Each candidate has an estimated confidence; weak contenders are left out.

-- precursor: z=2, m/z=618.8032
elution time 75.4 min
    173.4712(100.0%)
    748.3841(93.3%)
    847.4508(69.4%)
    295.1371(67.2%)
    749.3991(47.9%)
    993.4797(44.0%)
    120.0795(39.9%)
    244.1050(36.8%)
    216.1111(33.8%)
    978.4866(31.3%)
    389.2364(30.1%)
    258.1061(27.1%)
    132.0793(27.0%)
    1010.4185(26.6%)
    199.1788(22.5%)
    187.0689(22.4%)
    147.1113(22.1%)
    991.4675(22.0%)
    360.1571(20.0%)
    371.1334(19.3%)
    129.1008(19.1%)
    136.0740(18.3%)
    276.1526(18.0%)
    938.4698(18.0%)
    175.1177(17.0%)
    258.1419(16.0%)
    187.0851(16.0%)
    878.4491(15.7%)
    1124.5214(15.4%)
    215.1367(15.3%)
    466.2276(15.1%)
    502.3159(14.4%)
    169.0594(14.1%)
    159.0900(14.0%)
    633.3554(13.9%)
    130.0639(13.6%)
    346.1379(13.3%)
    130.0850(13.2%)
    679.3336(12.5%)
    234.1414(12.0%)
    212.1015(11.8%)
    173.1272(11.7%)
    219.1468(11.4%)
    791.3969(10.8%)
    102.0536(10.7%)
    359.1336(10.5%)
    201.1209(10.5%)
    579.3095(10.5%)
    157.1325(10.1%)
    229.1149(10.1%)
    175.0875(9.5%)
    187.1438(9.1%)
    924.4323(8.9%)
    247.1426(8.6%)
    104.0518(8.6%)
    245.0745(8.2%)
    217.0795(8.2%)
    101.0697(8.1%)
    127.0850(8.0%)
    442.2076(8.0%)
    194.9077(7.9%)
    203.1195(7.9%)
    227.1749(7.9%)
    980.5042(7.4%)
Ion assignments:
147.11	y1 +K
276.15	y2 +E
389.24	y3 +L
502.32	y4 +L
633.36	y5 +M
748.38	y6 +D
847.45	y7 +V
978.49	y8 +M
187.07	b2 +EG
258.11	b3 +A
129.10	y1-H2O
130.09	y1-NH3
258.14	y2-H2O
169.06	b2-H2O
371.13	b4-H2O
102.05	a1
346.14	internal MVD
360.16	internal DML
104.05	imm. M
Likeliest peptide: EGAMVDMLLEK as its M+1 isotope
Match confidence: 90%
Mods: none | Elemental formula: C52H90N12O18S2 | Theoretical neutral mass: 1234.5937 Da | Share of listed intensity explained: 36% | Bonds covered: 9 of 10 | Measured neutral mass: 1235.592 Da (M+1 peak) | Residues the ladder does not order: E1-G2
Apparently also in the isolation window: GWDEGLLTMSK, charge 2, m/z 618.80; its peaks: y2 234.14, b2 244.11, b3 359.13, y4 466.23, y5 579.31, y9 993.48

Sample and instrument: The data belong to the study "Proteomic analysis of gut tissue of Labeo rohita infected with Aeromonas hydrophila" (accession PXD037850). Origin (species): Labeo rohita. Sample details: material: intestine tissue; treatment: vehicle (PBS injection); time: 48 hours post infection. Proteins were proteolysed with trypsin. The fragmentation method was HCD, and the measurements were made on Orbitrap Fusion.